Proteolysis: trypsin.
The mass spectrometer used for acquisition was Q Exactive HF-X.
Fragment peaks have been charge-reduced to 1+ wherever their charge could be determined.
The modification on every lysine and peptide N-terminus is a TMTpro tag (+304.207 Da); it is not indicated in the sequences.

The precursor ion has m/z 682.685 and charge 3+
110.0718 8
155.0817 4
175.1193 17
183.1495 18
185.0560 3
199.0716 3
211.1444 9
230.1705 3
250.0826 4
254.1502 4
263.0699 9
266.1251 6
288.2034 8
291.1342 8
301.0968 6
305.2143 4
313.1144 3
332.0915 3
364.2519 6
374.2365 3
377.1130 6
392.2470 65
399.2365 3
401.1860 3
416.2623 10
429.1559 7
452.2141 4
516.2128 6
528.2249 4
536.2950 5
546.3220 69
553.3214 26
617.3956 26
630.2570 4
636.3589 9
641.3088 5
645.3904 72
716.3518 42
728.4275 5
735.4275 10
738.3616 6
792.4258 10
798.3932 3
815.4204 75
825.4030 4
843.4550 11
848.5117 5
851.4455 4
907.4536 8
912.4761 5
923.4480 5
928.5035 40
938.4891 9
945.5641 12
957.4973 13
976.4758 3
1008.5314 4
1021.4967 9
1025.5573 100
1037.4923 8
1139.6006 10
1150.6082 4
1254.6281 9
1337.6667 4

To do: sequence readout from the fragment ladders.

Charge 3+ and m/z 682.685 put the neutral mass of the precursor at 2045.033 Da.

y ions in order from the C-terminus, measured from water plus a proton (19.018):
y1 175.1193: +156.1015 = R
y2 288.2034: +113.0841 = L/I
y3 416.2623: +128.0589 = Q
y4 553.3214: +137.0591 = H
y5 716.3518: +163.0304 = M(+31.99)
y6 815.4204: +99.0686 = V
y7 928.5035: +113.0831 = L/I
y8 1025.5573: +97.0538 = P
y9 1139.6006: +114.0433 = N
y10 1254.6281: +115.0275 = D
The whole peptide (MH+) lies 791.41 above the last y ion, matching a gap (residues unknown)

Take a proton (1.007) as the start and read the b series from the N-terminus:
b1 392.2470: +391.2397 = S with the terminal +304.21
b3 546.3220: +154.0750 = perhaps G + P (order unknown)
b4 645.3904: +99.0684 = V
b5 792.4258: +147.0354 = M(+15.99)
b6 907.4536: +115.0278 = D
b7 1021.4967: +114.0431 = N

That gives S{154.0750}VM(ox)DNPLVM(diox)HQLR; these steps do not settle the rest. Each L may be isoleucine.

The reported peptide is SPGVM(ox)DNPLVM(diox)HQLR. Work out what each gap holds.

154.0750 = PG (calculated 154.074)
Calculated mass 2045.036 Da; observed 2045.033 Da.

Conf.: 90%
Ion assignments:
110.07 imm. H
155.08 int(PG)
175.12 y_1
183.15 int(PL-CO)
211.14 int(PL)
254.15 int(PGV)
263.07 int(M(ox)D)
266.13 int(HQ)
288.20 y_2
301.10 int(M(diox)H)
305.21 whole tag
364.25 a_1
377.11 int(M(ox)DN)
392.25 b_1
399.24 y_3-NH3
401.19 int(PGVM(ox))
416.26 y_3
429.16 int(M(diox)HQ)
516.21 int(PGVM(ox)D)
528.22 int(VM(diox)HQ)
536.30 y_4-NH3
546.32 b_3
553.32 y_4
617.40 a_4
630.26 int(PGVM(ox)DN)
645.39 b_4
716.35 y_5
728.43 b_5-CH4SO
738.36 int(PLVM(diox)HQ)
792.43 b_5
798.39 y_6-NH3
815.42 y_6
843.46 b_6-CH4SO
907.45 b_6
928.50 y_7
957.50 b_7-CH4SO
1008.53 y_8-NH3
1021.50 b_7
1025.56 y_8
1139.60 y_9
1254.63 y_10
1337.67 y_11-CH4SO